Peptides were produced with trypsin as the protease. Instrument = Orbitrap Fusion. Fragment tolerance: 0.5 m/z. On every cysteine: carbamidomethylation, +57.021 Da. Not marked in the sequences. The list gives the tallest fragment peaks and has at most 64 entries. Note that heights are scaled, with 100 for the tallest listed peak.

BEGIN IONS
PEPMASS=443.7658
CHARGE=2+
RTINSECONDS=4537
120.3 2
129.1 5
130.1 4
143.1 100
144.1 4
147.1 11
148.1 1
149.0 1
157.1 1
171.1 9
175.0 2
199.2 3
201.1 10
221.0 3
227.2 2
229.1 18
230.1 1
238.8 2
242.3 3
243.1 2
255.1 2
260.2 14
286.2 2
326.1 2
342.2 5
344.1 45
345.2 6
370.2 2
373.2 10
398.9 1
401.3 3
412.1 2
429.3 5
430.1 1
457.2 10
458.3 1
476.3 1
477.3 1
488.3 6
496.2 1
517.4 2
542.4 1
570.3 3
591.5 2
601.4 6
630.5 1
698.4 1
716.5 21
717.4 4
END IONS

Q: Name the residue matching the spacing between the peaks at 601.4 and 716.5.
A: The residue mass of aspartate (D) is 115.0, which matches the gap of 115.1.

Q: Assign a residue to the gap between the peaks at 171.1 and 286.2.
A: The gap is 115.1, which matches aspartate (D), residue mass 115.0.

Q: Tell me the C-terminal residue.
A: Lysine, symbol K.

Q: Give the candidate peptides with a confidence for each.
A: GIDLDLLK
Reliability: very strong, 99%

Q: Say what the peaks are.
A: 129.1 [y1-H2O], 143.1 [a2], 147.1 [y1], 171.1 [b2], 260.2 [y2], 286.2 [b3], 373.2 [y3], 488.3 [y4], 601.4 [y5], 716.5 [y6], 717.4 [y6 13C]

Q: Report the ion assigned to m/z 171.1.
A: You are looking at b2 at m/z 171.1, which corresponds to the first 2 residues (GI), charge 1+.

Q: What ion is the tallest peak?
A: The ion at m/z 143.1 is a2, corresponding to the first 2 residues (GI), charge 1+, minus CO.